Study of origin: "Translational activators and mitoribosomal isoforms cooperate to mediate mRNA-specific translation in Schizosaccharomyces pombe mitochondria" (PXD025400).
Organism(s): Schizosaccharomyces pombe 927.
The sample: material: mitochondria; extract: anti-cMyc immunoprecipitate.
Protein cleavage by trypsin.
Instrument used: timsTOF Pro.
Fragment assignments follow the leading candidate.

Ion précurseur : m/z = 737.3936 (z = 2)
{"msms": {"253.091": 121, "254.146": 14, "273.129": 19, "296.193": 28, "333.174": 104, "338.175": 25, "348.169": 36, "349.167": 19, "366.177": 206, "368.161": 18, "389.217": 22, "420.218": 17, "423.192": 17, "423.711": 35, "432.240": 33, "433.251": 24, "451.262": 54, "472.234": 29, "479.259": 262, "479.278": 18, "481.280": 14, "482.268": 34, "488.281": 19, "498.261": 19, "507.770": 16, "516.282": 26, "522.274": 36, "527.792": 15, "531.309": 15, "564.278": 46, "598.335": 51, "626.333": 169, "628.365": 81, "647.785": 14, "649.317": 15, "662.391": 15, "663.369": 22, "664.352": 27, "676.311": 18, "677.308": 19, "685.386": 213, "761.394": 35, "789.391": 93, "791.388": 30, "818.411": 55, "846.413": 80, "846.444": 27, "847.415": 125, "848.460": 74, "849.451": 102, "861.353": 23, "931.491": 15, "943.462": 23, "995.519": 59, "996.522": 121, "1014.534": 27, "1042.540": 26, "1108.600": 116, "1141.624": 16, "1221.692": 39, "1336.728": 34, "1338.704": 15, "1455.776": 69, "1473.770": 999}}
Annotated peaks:
| m/z | ion |
|---|---|
| 1473.770 | p |
| 479.259 | b4 |
| 685.386 | y7 |
| 366.177 | b3 |
| 626.333 | b5 |
| 253.091 | b2 |
| 1108.600 | y10 |
| 333.174 | y3 |
| 789.391 | b6 |
| 628.365 | y6 |
| 846.413 | b7 |
| 848.460 | y8 |
| 995.519 | y9 |
| 451.262 | a4 |
| 598.335 | a5 |
| 1221.692 | y11 |
| 348.169 | b3-H2O |
| 423.711 | b7 2+ |
| 761.394 | a6 |
| 1336.728 | y12 |
| 432.240 | y4 |
| 472.234 | b8 2+ |
| 1014.534 | a9 |
| 1042.540 | b9 |
| 943.462 | b8 |
| 498.261 | y9 2+ |
| 368.161 | int(FYG) |
| 1141.624 | b10 |
| 531.309 | y5 |
Proposed peptides:
* HDILFYGPVVADK | 0.99
Molecular formula: C70H104N16O19; Intensity explained: 73%; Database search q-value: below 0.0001; Protein match: Stress response protein ish1 (ish1, Q9Y7X6); Protein's organism: Schizosaccharomyces pombe; Neutral mass: 1472.773 Da; Order taken from the database: A11-K13